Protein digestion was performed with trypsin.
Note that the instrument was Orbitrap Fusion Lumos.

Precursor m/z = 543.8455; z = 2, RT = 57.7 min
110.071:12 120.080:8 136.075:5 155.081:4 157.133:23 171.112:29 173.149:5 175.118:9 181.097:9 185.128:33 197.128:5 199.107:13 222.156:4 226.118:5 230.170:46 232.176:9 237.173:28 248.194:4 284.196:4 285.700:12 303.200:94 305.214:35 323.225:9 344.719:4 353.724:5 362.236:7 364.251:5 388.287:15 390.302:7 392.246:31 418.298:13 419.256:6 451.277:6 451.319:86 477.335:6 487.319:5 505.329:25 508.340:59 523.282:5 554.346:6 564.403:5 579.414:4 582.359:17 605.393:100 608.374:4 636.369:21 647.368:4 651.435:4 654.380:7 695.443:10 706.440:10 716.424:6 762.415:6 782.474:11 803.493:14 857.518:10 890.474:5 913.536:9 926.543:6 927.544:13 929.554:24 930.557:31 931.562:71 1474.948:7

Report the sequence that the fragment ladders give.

Neutral precursor mass: 1085.676 Da, from m/z 543.8455 at charge 2+.

In the y series, reading runs from the C-terminus and begins at water plus a proton (19.018):
y1 451.319: +432.301 = K(+304.21)
y2 508.340: +57.021 = G
y3 605.393: +97.053 = P
y4 706.440: +101.047 = T
y5 803.493: +97.053 = P
From: last y ion; to: whole peptide (MH+); difference: 283.19 = an unresolved gap

b ladder as read from the N-terminus, with a proton (1.007) as the base:
b2 185.128: +184.121 = a gap, perhaps A + L/I
b3 284.196: +99.068 = V
b? 636.369: +352.173 = an unresolved gap
The last b ion falls 432.30 short of MH+ minus water, which corresponds to K(+304.21)

From these steps alone: <184.121>VPTPGK(tmtpro).

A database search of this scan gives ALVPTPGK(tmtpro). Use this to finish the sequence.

- AL: calculated 184.121, observed 184.121
Peptide mass: 1085.677 Da (calculated).

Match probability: 99%
Peak assignments: 451.319 is y(1) | 508.340 is y(2) | 605.393 is y(3) | 706.440 is y(4) | 353.724 is y(4)++ | 803.493 is y(5) | 185.128 is b(2) | 284.196 is b(3) | 636.369 is b(7) | 344.719 is y(4)-H2O++ | 157.133 is a(2) | 608.374 is a(7) | 305.214 is cleaved tag